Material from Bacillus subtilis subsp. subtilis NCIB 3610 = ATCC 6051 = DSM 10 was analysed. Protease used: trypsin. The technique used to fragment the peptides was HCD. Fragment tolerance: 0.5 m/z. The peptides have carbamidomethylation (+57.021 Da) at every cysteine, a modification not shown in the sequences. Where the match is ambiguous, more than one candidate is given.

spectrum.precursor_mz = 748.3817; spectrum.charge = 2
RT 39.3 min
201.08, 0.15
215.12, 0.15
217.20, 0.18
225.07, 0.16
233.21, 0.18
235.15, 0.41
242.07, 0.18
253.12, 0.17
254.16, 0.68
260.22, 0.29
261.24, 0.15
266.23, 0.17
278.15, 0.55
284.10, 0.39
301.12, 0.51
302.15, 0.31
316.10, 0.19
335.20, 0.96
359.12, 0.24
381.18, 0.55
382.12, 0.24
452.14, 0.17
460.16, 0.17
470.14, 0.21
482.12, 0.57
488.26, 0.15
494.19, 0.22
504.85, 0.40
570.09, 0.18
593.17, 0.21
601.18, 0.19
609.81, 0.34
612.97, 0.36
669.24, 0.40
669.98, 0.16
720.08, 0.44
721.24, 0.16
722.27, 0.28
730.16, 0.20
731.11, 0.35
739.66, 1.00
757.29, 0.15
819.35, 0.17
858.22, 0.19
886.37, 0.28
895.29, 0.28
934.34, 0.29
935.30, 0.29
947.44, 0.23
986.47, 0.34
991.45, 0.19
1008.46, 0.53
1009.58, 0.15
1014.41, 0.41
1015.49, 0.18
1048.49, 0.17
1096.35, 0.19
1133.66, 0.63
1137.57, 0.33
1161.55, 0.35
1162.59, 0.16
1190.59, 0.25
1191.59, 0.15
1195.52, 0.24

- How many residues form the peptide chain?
  The peptide is 13 residues long.

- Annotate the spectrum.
  254.16 b3-H2O+, 260.22 y2-H2O+, 278.15 y2+, 335.20 y3+, 359.12 b4+, 460.16 a5+, 470.14 b5-H2O+, 482.12 y4+, 488.26 b5+, 504.85 y8++, 593.17 y5-NH3+, 601.18 b6+, 609.81 b11++, 612.97 y10++, 669.24 y11++, 720.08 y12++, 722.27 y6-NH3+, 739.66 precursor-H2O++, 757.29 b7+, 886.37 b8+, 895.29 y7+, 991.45 y8-NH3+, 1008.46 y8+, 1009.58 y8+ 13C, 1014.41 b9+, 1015.49 b9+ 13C, 1137.57 y9+, 1161.55 b10+, 1162.59 b10+ 13C

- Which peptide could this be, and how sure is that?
  GTLSELREQFGMK [0.99]

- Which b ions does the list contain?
  b4, b5, b6, b7, b8, b9, b10 and b11.

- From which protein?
  ABC-type transporter ATP-binding protein EcsA (ecsA, P55339), residues 216 to 228.